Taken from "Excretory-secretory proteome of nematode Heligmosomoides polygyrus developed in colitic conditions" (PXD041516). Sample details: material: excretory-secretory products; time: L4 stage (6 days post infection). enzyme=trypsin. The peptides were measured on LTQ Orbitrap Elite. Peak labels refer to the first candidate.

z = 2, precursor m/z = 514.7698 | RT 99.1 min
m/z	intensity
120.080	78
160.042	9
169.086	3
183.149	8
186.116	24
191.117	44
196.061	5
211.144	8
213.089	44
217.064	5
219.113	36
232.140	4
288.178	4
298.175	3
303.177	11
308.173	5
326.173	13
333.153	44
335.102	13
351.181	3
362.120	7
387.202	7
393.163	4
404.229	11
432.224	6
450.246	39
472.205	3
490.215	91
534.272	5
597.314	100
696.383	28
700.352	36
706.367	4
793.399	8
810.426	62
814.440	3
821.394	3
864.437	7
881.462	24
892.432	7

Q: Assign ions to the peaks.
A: y2 = 232.140, y3 = 303.177, y4 = 450.246, y5 = 597.314, y6 = 696.383, y7 = 810.426, y8 = 881.462, b2 = 219.113, b3 = 333.153, b4 = 432.224, y7-NH3 = 793.399, y8-NH3 = 864.437, a2 = 191.117, a4 = 404.229, immonium F = 120.080

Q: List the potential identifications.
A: FANVFFAGR
Confidence in the match: 99%